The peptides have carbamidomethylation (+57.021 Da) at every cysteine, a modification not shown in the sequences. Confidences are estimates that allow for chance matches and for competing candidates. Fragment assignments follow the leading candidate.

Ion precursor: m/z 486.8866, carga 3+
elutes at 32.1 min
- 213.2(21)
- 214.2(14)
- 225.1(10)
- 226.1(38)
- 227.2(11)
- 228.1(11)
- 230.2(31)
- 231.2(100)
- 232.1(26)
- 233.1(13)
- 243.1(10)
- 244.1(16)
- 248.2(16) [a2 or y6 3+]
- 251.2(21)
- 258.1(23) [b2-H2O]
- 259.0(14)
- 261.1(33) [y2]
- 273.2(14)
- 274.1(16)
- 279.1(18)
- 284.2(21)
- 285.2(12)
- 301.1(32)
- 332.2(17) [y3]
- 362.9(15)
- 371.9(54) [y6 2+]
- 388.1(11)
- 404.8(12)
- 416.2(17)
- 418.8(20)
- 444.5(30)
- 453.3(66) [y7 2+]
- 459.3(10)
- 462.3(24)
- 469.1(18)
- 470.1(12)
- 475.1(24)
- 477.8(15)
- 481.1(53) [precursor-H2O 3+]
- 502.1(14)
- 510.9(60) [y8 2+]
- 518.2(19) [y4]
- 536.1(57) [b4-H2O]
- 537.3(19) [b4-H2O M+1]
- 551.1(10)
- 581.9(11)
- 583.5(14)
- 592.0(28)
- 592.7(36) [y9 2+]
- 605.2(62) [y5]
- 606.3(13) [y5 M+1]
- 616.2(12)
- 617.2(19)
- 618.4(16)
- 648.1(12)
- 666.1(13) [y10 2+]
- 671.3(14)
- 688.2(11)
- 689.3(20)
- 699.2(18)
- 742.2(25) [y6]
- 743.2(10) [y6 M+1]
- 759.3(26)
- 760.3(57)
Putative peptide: QFYDYHSWANK (prob. 99%)
Mods: none
Formula: C69H87N17O19
Explained intensity: 38%
Order taken from the database: N10-K11

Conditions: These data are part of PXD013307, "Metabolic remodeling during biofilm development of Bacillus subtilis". Source species: Bacillus subtilis subsp. subtilis NCIB 3610 = ATCC 6051 = DSM 10. Digestion: trypsin. The data were collected using HCD fragmentation. MS2 resolution: low (0.5 m/z tolerance).